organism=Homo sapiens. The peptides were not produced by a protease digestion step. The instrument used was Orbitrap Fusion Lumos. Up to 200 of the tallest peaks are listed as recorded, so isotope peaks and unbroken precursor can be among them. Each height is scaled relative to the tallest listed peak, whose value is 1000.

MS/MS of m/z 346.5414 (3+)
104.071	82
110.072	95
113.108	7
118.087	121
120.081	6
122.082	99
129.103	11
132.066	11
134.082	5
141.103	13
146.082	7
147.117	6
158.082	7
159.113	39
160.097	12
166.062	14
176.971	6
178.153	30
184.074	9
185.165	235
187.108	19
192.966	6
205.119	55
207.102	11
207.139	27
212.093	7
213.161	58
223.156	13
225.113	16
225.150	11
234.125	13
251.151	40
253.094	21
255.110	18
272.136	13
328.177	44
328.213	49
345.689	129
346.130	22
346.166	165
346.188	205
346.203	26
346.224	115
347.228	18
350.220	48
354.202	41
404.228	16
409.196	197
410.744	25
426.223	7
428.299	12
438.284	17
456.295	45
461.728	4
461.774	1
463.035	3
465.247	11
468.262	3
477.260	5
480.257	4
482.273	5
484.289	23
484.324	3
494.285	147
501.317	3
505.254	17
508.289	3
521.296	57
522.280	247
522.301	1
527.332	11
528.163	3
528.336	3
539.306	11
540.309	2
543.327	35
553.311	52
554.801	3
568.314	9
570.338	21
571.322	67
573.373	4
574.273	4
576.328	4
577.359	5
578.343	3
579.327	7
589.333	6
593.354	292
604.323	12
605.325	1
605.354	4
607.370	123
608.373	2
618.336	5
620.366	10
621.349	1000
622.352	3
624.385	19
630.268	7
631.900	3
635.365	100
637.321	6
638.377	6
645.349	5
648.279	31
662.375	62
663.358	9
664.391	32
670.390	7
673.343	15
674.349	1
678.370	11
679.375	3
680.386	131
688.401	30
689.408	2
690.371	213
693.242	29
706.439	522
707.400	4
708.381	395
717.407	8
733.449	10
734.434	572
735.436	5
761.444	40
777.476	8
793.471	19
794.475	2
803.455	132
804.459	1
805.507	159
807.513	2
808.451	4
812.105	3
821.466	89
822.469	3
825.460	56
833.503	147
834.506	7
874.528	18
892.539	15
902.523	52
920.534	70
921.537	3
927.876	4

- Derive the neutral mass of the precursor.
  Neutral mass: 1036.602 Da; formula: (m/z − 1.00728) × 3.

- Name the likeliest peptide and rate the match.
  VLHDRIVSV
Assignment confidence: secure, 99%

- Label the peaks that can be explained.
  110.072 -> immonium H; 118.087 -> y1; 185.165 -> a2; 187.108 -> y2-H2O; 205.119 -> y2; 213.161 -> b2; 350.220 -> b3; 404.228 -> y7-H2O++; 409.196 -> internal HDR; 456.295 -> internal RIVS; 465.247 -> b4; 484.289 -> internal DRIV; 522.280 -> internal LHDR; 573.373 -> y5; 593.354 -> a5; 604.323 -> b5-NH3; 605.325 -> b5-NH3 13C; 621.349 -> b5; 622.352 -> b5 13C; 670.390 -> y6-H2O; 688.401 -> y6; 689.408 -> y6 13C; 706.439 -> a6; 717.407 -> b6-NH3; 734.434 -> b6; 735.436 -> b6 13C; 805.507 -> a7; 825.460 -> y7; 833.503 -> b7; 834.506 -> b7 13C; 892.539 -> a8; 902.523 -> b8-H2O; 920.534 -> b8; 921.537 -> b8 13C

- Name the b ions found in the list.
  b2, b3, b4, b5, b6, b7 and b8.

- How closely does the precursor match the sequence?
  By calculation the m/z is 346.5416, which means an error of -0.5 ppm.

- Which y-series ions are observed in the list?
  y1, y2, y5, y6 and y7.

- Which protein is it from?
  Mediator of RNA polymerase II transcription subunit 23 (MED23, Q9ULK4), residues 1163 to 1171.